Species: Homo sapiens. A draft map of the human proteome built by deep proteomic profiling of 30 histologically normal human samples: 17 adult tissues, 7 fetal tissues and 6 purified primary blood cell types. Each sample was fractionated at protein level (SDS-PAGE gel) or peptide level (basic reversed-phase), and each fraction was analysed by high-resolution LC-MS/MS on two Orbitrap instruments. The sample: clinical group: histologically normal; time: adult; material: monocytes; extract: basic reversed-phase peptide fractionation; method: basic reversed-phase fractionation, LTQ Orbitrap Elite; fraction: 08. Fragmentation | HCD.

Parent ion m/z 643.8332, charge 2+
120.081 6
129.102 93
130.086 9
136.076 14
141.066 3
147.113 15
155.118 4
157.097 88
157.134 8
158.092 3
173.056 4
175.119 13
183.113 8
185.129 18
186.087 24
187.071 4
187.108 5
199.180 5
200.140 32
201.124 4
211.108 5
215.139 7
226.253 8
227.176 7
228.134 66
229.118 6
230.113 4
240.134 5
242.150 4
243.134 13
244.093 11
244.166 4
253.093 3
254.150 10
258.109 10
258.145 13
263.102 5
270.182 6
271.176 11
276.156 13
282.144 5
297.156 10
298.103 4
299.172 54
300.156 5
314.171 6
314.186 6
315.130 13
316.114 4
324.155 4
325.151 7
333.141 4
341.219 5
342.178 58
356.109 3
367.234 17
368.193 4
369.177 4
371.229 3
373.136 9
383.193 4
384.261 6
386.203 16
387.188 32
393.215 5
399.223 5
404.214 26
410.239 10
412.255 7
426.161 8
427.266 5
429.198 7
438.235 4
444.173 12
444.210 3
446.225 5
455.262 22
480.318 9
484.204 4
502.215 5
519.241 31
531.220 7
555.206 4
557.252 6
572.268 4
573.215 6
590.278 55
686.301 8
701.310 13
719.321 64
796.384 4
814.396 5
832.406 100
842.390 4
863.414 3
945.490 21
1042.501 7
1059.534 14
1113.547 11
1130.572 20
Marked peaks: 147.113 [y1 +K], 276.156 [y2 +E], 404.214 [y3 +Q], 519.241 [y4 +D], 590.278 [y5 +A], 719.321 [y6 +E], 832.406 [y7 +L], 945.490 [y8 +I], 1059.534 [y9 +N], 1130.572 [y10 +A], 157.097 [b1 +[Carbamyl]-L], 228.134 [b2 +A], 342.178 [b3 +N], 455.262 [b4 +I], 130.086 [y1-17], 258.145 [y2-18], 386.203 [y3-18], 387.188 [y3-17], 502.215 [y4-17], 572.268 [y5-18], 701.310 [y6-18], 814.396 [y7-18], 1042.501 [y9-17], 1113.547 [y10-17], 325.151 [b3-17], 438.235 [b4-17], 129.102 [a1], 200.140 [a2], 314.186 [a3], 427.266 [a4], 158.092 [int(AN-28)], 186.087 [int(AN)], 187.071 [int(AD)], 199.180 [int(IL-28)], 215.139 [int(LE-28)], 227.176 [int(IL)], 230.113 [int(QE-28)], 243.134 [int(LE)], 244.093 [int(DQ)], 258.109 [int(QE)], 298.103 [int(EAD-18)], 299.172 [int(ANI)], 314.171 [int(LEA)], 315.130 [int(ADQ)], 316.114 [int(EAD)], 341.219 [int(NIL)], 373.136 [int(DQE)], 412.255 [int(ANIL)], 429.198 [int(LEAD)], 444.173 [int(EADQ)]
Proposed sequence: [Carbamyl]-LANILEADQEK
Match probability: 0.99
Modified residues: carbamylation on the N-terminus; Share of listed intensity explained: 77%; Cleavages seen: 10 of 10; Protein: Serine/threonine-protein kinase TBK1 (TBK1, Q9UHD2); Residues: 281-291; Observed mass: 1285.652 Da